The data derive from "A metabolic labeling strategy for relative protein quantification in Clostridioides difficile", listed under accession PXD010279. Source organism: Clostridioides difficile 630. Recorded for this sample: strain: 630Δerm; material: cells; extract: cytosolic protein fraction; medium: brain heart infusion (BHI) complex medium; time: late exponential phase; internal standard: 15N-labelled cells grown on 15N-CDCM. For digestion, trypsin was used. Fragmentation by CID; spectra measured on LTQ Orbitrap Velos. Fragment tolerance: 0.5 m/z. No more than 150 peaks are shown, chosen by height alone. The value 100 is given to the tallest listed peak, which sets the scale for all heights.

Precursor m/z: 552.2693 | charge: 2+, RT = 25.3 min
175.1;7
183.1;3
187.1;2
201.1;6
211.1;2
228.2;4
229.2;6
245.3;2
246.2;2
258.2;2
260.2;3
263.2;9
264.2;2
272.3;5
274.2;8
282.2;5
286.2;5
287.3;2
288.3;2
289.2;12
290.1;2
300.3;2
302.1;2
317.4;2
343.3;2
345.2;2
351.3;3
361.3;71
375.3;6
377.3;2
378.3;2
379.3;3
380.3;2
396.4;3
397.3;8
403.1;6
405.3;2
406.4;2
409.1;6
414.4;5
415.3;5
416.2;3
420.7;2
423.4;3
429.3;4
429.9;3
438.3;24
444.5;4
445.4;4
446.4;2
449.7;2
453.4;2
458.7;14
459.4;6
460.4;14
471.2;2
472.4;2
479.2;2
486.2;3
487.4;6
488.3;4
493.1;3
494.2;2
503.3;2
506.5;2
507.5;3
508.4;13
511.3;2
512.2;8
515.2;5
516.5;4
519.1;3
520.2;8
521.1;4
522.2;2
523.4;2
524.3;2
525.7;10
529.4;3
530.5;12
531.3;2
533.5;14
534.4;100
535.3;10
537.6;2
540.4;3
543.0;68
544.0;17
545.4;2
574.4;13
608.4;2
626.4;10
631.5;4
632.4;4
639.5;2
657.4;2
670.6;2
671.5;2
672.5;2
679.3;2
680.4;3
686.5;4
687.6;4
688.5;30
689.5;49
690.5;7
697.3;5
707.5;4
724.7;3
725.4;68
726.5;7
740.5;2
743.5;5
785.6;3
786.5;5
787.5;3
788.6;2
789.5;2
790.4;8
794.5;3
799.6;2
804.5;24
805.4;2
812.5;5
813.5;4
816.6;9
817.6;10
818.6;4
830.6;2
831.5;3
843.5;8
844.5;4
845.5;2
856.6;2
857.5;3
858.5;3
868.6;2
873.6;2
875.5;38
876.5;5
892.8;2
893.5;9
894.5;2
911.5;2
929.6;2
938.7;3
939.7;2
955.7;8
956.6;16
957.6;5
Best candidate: EVADN[+0.9840]NVSVR - very likely, 95%
Mods: deamidation on N5 | Molecular formula: C44H74N14O19 | Error: -1.3 ppm | Matched intensity: 44% | From protein: Threonine--tRNA ligase (thrS, Q189B8) | Protein positions: 598-607 | Stretches of unproven order: E1-V2
Peak assignments:
m/z 175.1: y1
m/z 274.2: y2
m/z 361.3: y3
m/z 460.4: y4
m/z 574.4: y5
m/z 689.5: y6
m/z 804.5: y7
m/z 875.5: y8
m/z 438.3: y8++
m/z 229.2: b2
m/z 415.3: b4
m/z 743.5: b7
m/z 929.6: b9
m/z 343.3: y3-H2O
m/z 786.5: y7-H2O
m/z 857.5: y8-H2O
m/z 956.6: y9-H2O
m/z 211.1: b2-H2O
m/z 397.3: b4-H2O
m/z 512.2: b5-H2O
m/z 725.4: b7-H2O
m/z 911.5: b9-H2O
m/z 272.3: a3
m/z 543.0: p-H2O++
m/z 690.5: y6 isotope
m/z 726.5: b7-H2O isotope
m/z 805.4: y7 isotope
m/z 876.5: y8 isotope